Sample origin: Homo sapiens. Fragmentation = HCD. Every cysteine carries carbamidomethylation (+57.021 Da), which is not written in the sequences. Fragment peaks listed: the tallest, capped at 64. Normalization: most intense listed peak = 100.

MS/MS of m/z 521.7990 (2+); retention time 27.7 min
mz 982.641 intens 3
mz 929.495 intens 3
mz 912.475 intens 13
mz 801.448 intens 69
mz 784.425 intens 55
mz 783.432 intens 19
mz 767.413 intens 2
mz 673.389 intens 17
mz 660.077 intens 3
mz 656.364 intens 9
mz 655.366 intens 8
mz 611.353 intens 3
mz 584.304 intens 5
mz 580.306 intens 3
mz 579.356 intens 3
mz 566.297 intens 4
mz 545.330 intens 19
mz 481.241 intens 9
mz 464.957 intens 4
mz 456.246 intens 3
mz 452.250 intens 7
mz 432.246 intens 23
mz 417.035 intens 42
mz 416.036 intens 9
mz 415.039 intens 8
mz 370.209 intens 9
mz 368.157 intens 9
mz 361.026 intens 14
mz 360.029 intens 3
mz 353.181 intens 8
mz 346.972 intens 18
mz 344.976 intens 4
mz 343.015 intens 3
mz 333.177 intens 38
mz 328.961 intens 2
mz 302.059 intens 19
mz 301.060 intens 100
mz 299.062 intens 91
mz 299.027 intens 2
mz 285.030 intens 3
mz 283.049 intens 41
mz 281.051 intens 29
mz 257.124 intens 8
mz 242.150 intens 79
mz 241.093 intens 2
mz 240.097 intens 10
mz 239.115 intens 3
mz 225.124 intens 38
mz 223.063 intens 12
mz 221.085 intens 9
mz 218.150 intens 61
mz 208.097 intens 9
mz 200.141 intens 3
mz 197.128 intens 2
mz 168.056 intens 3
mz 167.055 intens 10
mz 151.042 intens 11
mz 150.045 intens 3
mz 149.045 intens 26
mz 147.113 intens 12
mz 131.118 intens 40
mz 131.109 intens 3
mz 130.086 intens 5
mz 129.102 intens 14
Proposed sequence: LQQQLVDAK (confidence 0.99)
Mods: none
Chemical formula: C45H79N13O15
Share of listed intensity explained: 47%
Precursor neutral mass: 1041.583 Da
Assignments: y1-H2O+ = 129.102, y1-NH3+ = 130.086, y1+ = 147.113, y2-H2O+ = 200.141, y2+ = 218.150, b2-NH3+ = 225.124, b2+ = 242.150, internal QQ = 257.124, y3+ = 333.177, b3-NH3+ = 353.181, b3+ = 370.209, y4+ = 432.246, y8-H2O++ = 456.246, b4-NH3+ = 481.241, y5+ = 545.330, b5+ = 611.353, y6-NH3+ = 656.364, y6+ = 673.389, y7-H2O+ = 783.432, y7-NH3+ = 784.425, y7+ = 801.448, y8-NH3+ = 912.475